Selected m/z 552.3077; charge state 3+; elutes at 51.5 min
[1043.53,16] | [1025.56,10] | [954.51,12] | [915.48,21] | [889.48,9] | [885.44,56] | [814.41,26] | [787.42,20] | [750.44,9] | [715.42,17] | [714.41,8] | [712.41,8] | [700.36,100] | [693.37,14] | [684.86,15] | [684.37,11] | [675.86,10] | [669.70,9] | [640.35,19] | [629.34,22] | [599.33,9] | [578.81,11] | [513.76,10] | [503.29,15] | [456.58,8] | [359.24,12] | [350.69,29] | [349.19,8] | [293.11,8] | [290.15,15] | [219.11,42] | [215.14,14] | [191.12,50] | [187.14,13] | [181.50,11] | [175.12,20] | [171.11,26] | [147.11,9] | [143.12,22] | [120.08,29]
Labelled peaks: 120.08 -> imm. F, 143.12 -> a2, 171.11 -> b2, 175.12 -> y1, 359.24 -> y3, 503.29 -> y5, 513.76 -> y9-NH3 2+, 578.81 -> y10 2+, 629.34 -> y11 2+, 640.35 -> y6, 684.37 -> b13 2+, 684.86 -> y12-NH3 2+, 693.37 -> y12 2+, 787.42 -> y7, 915.48 -> y8, 1043.53 -> y9
Proposed sequence: VAVQTLQQFHSGAIR [high]
PTMs: none | Chemical formula: C73H119N23O21 | Monoisotopic mass: 1653.8951 Da | Error: +3.7 ppm | Cleavages seen: 12 of 14 | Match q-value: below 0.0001 | From protein: Importin-beta N-terminal domain-containing protein (TGME49_222380, A0A125YMQ9) | Observed mass: 1653.901 Da | Order not shown by the fragments: V1-A2, S11-G12

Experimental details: The sample was obtained from Toxoplasma gondii ME49. The study asks how formin 1 (FRM1) in Toxoplasma gondii is positioned at the parasite apex and regulated during the switch from intracellular replication to motility. Proteins bound to beads, likely co-purifying with FRM1, were identified by mass spectrometry; this revealed a complex with a protein methyltransferase. Recorded for this sample: strain: ME49; extract: in-gel tryptic digest. The proteins had been digested by trypsin. Measured on Orbitrap Eclipse.